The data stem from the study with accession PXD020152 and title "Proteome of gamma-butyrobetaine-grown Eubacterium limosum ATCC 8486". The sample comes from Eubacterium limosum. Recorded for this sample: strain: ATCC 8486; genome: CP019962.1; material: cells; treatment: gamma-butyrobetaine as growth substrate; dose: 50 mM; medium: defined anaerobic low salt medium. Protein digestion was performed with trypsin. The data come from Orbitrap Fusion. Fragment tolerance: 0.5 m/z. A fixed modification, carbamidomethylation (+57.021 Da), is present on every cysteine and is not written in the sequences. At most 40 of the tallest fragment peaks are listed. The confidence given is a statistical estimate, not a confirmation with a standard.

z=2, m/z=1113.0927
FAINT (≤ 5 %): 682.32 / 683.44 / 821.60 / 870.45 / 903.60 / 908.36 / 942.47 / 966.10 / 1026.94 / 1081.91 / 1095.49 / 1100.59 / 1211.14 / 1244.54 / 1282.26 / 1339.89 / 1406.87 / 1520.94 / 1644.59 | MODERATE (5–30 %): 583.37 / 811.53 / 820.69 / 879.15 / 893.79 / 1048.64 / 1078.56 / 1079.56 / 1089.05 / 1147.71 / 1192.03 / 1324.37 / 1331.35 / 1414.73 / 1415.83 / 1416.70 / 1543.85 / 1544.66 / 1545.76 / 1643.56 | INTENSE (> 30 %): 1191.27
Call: DLQILVEPGIVEVDGGLMEAK
P(correct): 0.90
Close rivals: nothing close
Modifications: none
Formula: C98H165N23O33S
Theoretical neutral mass: 2224.1661 Da
Error: +2.1 ppm
Share of listed intensity explained: 38%
Bond coverage: 7 of 20
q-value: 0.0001
Observed mass: 2224.171 Da
Annotation: 820.69 [y8], 1048.64 [y10 +EV], 1147.71 [y11 +V], 1414.73 [y14 +PGI], 1543.85 [y15 +E], 583.37 [b5], 682.32 [b6 +V], 811.53 [b7 +E], 1078.56 [b10 +PGI], 1520.94 [b14], 821.60 [y8 isotope], 1079.56 [b10 isotope], 1415.83 [y14 isotope], 1544.66 [y15 isotope]